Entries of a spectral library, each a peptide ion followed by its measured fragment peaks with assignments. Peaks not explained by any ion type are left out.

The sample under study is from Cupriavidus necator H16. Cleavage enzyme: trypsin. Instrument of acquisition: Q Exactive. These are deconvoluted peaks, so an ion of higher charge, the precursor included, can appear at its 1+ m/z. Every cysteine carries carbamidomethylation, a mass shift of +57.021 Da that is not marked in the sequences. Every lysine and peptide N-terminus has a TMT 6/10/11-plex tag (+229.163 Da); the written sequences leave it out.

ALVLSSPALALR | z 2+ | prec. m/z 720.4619
112.088 / 3 "immonium R-NH3"
141.103 / 2 "int PA-CO"
157.135 / 2 "int AL-CO"
158.093 / 4 "y1-NH3"
169.098 / 5 "int PA"
175.120 / 23 "y1"
185.130 / 2 "int AL"
230.172 / 31 "tag ion"
271.179 / 3 "y2-NH3"
273.214 / 11 "a1"
282.183 / 3 "int PAL"
301.209 / 24 "b1"
342.216 / 2 "y3-NH3"
353.221 / 3 "int PALA"
359.242 / 2 "y3"
386.299 / 5 "a2"
414.294 / 19 "b2"
472.327 / 3 "y4"
485.367 / 3 "a3"
513.363 / 16 "b3"
623.392 / 2 "y6-NH3"
626.447 / 8 "b4"
640.416 / 3 "y6"
695.470 / 2 "b5-H2O"
713.479 / 6 "b5"
727.449 / 3 "y7"
782.503 / 8 "b6-H2O"
800.511 / 8 "b6"
814.481 / 10 "y8"
879.556 / 2 "b7-H2O"
927.566 / 14 "y9"
968.602 / 8 "b8"
1026.634 / 11 "y10"
1081.688 / 3 "b9"
1139.718 / 11 "y11"
1152.725 / 2 "b10"
1439.921 / 100 "precursor"
Confidence: near certain

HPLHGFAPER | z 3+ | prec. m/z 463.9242
102.056 / 2 "immonium E"
110.072 / 100 "immonium H"
112.088 / 4 "immonium R-NH3"
120.082 / 4 "immonium F"
141.103 / 3 "int AP-CO"
158.093 / 5 "y1-NH3"
167.094 / 4 "int HG-CO"
169.098 / 3 "int AP"
175.120 / 24 "y1"
177.104 / 2 "int GF-CO"
184.119 / 3 "b1²⁺"
195.089 / 10 "int HG"
199.109 / 3 "int PE-CO"
205.098 / 3 "int GF"
227.104 / 6 "int PE"
230.172 / 38 "tag ion"
232.646 / 2 "b2²⁺"
287.137 / 2 "y2-NH3"
339.236 / 11 "a1"
342.158 / 3 "int HGF"
367.231 / 55 "b1"
384.190 / 17 "y3-NH3"
401.217 / 8 "y3"
413.195 / 4 "int HGFA"
455.227 / 4 "y4-NH3"
472.254 / 8 "y4"
549.374 / 33 "a3"
577.368 / 26 "b3"
619.322 / 11 "y5"
676.344 / 49 "y6"
686.434 / 6 "a4"
714.429 / 5 "b4"
771.451 / 12 "b5"
813.403 / 25 "y7"
890.525 / 4 "a6"
918.518 / 3 "b6"
989.558 / 3 "b7"
1023.540 / 4 "y9"
Confidence: near certain

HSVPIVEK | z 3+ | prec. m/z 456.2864
110.072 / 2 "immonium H"
183.150 / 5 "int PI-CO"
211.145 / 3 "int PI"
230.172 / 33 "tag ion"
316.691 / 1 "b4-H2O²⁺"
367.232 / 1 "b1"
376.277 / 15 "y1"
487.310 / 2 "y2-H2O"
505.320 / 18 "y2"
525.338 / 88 "a3"
535.322 / 26 "b3-H2O"
553.333 / 100 "b3"
604.389 / 21 "y3"
650.386 / 7 "b4"
717.472 / 4 "y4"
735.475 / 18 "a5"
763.470 / 4 "b5"
814.526 / 17 "y5"
Confidence: near certain

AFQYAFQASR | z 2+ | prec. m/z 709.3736
101.072 / 6 "immonium Q"
112.088 / 6 "immonium R-NH3"
120.082 / 19 "immonium F"
136.076 / 10 "immonium Y"
158.093 / 8 "y1-NH3"
175.120 / 23 "y1"
230.171 / 44 "tag ion"
245.126 / 5 "y2-NH3"
262.152 / 3 "y2"
273.214 / 12 "a1"
301.209 / 17 "b1"
316.163 / 2 "y3-NH3"
333.190 / 3 "y3"
347.173 / 2 "int AFQ"
420.283 / 4 "a2"
448.278 / 7 "b2"
548.341 / 3 "a3"
576.337 / 14 "b3"
608.317 / 2 "y5"
679.355 / 4 "y6"
700.370 / 3 "precursor-H2O²⁺"
711.402 / 3 "a4"
739.400 / 17 "b4"
810.437 / 23 "b5"
842.417 / 7 "y7"
929.508 / 2 "a6"
957.506 / 8 "b6"
970.475 / 6 "y8"
1085.558 / 3 "b7"
1117.543 / 13 "y9"
1156.596 / 2 "b8"
1417.744 / 100 "precursor"
Confidence: near certain

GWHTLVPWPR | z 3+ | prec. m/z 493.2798
110.072 / 20 "immonium H"
112.088 / 9 "immonium R-NH3"
158.094 / 9 "y1-NH3"
159.093 / 14 "immonium W"
175.120 / 34 "y1"
230.172 / 80 "tag ion"
255.146 / 42 "y2-NH3"
272.173 / 20 "y2"
287.193 / 10 "b1"
445.279 / 6 "a2"
555.306 / 59 "y4"
582.339 / 100 "a3"
610.334 / 49 "b3"
654.375 / 14 "y5"
693.371 / 50 "b4-H2O"
711.382 / 43 "b4"
767.457 / 10 "y6"
806.456 / 6 "b5-H2O"
868.503 / 7 "y7"
Confidence: near certain